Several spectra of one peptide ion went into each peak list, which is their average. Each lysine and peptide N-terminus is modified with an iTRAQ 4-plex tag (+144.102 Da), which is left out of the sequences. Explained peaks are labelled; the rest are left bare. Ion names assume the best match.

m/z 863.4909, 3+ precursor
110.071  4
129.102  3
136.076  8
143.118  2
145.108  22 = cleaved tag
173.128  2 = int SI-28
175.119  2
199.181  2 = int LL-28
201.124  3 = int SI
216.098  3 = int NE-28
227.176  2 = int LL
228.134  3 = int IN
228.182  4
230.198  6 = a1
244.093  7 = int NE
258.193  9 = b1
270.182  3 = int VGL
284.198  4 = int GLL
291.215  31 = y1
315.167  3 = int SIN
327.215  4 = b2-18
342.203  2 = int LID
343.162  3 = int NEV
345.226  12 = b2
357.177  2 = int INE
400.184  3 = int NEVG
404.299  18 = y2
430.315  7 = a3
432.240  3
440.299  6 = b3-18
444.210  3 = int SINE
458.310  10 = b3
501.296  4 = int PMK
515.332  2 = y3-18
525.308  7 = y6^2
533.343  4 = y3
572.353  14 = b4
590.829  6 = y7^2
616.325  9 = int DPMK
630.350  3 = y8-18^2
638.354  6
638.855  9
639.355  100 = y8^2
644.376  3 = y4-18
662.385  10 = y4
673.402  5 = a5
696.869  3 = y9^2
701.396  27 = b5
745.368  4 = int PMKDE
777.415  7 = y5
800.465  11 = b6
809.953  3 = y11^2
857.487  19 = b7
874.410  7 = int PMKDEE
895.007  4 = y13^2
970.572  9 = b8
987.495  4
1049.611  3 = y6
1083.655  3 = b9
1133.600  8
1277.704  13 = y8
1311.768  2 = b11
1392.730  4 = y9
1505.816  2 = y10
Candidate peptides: {"LSINEVGLLIDPMKDEELK": "99%"}
PTMs: only the fixed ones; Formula: C107[13C]9H198N25[15N]3O35S; Theoretical neutral mass: 2587.4508 Da; Intensity explained: 90%; Backbone bonds with an ion: 18 of 18; Source protein: Endoplasmic reticulum-resident calcium binding protein (ERC, Q8IIR7); Residues: 155-173; Organism: Plasmodium falciparum; Order not fixed by the main ion series: none

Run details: The sample originates from Plasmodium falciparum. Fragmentation technique: HCD.